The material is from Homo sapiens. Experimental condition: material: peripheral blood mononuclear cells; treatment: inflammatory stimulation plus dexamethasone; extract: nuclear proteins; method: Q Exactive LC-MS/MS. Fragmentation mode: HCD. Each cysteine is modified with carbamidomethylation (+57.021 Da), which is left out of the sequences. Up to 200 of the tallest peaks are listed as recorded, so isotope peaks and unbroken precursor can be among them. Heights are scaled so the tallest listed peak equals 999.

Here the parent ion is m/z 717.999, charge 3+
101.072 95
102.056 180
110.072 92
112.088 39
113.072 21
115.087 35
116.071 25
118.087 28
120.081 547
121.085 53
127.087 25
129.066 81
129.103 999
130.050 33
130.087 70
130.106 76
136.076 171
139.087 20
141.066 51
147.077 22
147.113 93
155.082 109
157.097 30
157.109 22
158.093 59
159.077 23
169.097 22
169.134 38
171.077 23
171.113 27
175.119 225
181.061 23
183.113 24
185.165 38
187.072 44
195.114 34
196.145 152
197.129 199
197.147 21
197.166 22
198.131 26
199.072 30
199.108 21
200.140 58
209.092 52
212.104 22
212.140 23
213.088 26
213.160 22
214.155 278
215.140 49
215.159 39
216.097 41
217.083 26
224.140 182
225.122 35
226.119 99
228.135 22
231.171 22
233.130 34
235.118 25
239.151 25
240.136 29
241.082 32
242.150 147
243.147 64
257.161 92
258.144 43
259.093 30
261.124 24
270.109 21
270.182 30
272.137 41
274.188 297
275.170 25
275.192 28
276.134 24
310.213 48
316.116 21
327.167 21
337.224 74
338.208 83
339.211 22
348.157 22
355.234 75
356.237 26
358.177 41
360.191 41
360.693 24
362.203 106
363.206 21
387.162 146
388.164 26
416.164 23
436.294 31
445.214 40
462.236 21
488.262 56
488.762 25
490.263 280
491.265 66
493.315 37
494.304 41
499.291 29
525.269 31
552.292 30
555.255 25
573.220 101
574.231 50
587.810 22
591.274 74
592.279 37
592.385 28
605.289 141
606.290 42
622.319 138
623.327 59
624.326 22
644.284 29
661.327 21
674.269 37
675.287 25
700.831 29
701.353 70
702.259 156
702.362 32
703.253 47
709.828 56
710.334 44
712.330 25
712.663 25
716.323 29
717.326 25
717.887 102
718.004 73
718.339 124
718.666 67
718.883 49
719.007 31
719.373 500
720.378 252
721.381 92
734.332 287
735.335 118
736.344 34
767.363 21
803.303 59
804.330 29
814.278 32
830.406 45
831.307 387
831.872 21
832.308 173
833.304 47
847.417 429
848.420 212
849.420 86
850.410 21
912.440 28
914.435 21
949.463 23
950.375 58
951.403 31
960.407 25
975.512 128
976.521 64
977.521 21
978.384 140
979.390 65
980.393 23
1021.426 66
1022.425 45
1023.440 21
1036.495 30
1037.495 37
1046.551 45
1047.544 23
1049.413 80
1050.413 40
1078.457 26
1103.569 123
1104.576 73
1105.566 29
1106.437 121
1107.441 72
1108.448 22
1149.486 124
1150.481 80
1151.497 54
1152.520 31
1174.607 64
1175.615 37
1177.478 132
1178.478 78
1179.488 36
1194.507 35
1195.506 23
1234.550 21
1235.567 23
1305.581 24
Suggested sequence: RDDGEEEFAGAKLEDSEVR (prob. 99%)
Formula: C88H138N26O37; Protein: Cell cycle and apoptosis regulator protein 2 (CCAR2, Q8N163); Location: 656-674; Protein's organism: Homo sapiens; Neutral mass: 2150.975 Da
Annotation: imm F = 120.081 | y(7)+ = 847.417 | b(7)+ = 831.307 | y(2)+ = 274.188 | y(6)+ = 734.332 | y(4)+ = 490.263 | y(1)+ = 175.119 | y(7)+ M+1 = 848.420 | imm E = 102.056 | b(7)+ M+1 = 832.308 | b(3)+ = 387.162 | y(5)+ = 605.289 | b(8)+ = 978.384 | b(11)+ = 1177.478 | y(8)+ = 975.512 | a(11)+ = 1149.486 | precursor+++ M+1 = 718.339 | y(10)+ = 1103.569 | b(10)+ = 1106.437 | y(6)+ M+1 = 735.335 | b(5)+ = 573.220 | internal AG-CO = 101.072 | y(2)-NH3+ = 257.161 | y(7)+ M+2 = 849.420 | internal AG = 129.066 | a(11)+ M+1 = 1150.481 | b(9)+ = 1049.413 | b(11)+ M+1 = 1178.478 | y(10)+ M+1 = 1104.576 | precursor+++ = 718.004 | b(10)+ M+1 = 1107.441 | a(9)+ = 1021.426 | y(4)+ M+1 = 491.265 | b(8)+ M+1 = 979.390 | y(11)+ = 1174.607 | y(8)+ M+1 = 976.521 | y(1)-NH3+ = 158.093 | internal AK = 200.140 | y(8)++ = 488.262 | b(13)++ = 709.828 | imm F M+1 = 121.085 | a(9)+ M+1 = 1022.425 | y(9)+ = 1046.551 | internal GE = 187.072 | b(13)++ M+1 = 710.334 | y(5)+ M+1 = 606.290 | b(2)+ = 272.137 | b(9)+ M+1 = 1050.413 | imm R-NH3 = 112.088 | y(11)+ M+1 = 1175.615 | b(11)+ M+2 = 1179.488 | y(6)+ M+2 = 736.344 | b(7)-NH3+ = 814.278 | internal EE-H2O = 241.082 | internal SE-H2O = 199.072 | internal EE = 259.093 | y(10)++ = 552.292 | y(6)-H2O+ = 716.323 | b(12)-H2O++ = 644.284 | b(13)-H2O++ = 700.831 | y(2)+ M+1 = 275.192 | internal SE = 217.083 | b(3)+ M+1 = 388.164 | y(8)++ M+1 = 488.762 | y(6)-H2O+ M+1 = 717.326 | precursor-NH3+++ = 712.330 | precursor-NH3+++ M+1 = 712.663 | internal FAG = 276.134 | b(12)+ = 1305.581 | b(7)++ = 416.164 | b(8)+ M+2 = 980.393 | internal GE-CO = 159.077 | internal EFA = 348.157 | b(10)+ M+2 = 1108.448 | y(11)++ = 587.810 | y(1)-H2O+ = 157.109 | y(8)+ M+2 = 977.521 | b(15)++ = 831.872 | internal GEE = 316.116